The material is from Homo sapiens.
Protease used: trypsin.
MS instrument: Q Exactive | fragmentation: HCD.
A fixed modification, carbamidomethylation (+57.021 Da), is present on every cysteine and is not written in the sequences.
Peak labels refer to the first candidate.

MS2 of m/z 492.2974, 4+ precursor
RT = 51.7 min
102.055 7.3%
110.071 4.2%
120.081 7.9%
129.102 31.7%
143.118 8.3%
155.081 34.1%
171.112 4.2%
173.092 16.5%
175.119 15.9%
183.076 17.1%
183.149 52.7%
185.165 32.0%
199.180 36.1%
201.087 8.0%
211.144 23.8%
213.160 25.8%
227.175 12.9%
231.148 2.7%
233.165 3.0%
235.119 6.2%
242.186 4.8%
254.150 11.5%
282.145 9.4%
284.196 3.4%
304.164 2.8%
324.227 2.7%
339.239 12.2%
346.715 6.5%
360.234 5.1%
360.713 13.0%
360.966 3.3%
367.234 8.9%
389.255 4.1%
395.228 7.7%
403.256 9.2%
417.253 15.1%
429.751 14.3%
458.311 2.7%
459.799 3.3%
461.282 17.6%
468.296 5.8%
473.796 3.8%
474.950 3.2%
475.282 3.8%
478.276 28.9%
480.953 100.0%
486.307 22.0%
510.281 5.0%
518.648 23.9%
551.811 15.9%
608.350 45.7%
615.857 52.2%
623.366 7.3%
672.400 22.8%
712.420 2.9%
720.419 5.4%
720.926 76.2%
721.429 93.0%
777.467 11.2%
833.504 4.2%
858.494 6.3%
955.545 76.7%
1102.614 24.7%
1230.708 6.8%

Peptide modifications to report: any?
None.

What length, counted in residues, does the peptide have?
17 residues long.

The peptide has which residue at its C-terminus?
R = arginine.

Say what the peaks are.
y1+	175.119
y3+	360.234
y4+	461.282
y5+	608.350
y6+	721.429
y7+	858.494
y7++	429.751
y8+	955.545
y8++	478.276
y9+	1102.614
y9++	551.811
y10+	1230.708
y10++	615.857
y11++	672.400
y12++	720.926
y12+++	480.953
y13++	777.467
y13+++	518.648
b2+	201.087
y12-NH3++	712.420
b2-H2O+	183.076
b3-H2O+	282.145
b4-H2O+	395.228
a1+	102.055
a2+	173.092
AV-CO internal	143.118
AV internal	171.112
LP-CO internal	183.149
VI-CO internal	185.165
IL-CO internal	199.180
LP internal	211.144
VI internal	213.160
IL internal	227.175
PH internal	235.119
IK internal	242.186
AVI internal	284.196
ILP internal	324.227
PIK internal	339.239
IKF internal	389.255
PIKF internal	486.307
KFPH internal	510.281
PIKFPH internal	720.419
imm(H)	110.071
imm(F)	120.081

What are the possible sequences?
* EAVILPIKFPHLFTGKR [99%]

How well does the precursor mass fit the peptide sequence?
The calculated m/z equals 492.2964; accordingly, the error equals +2.1 ppm.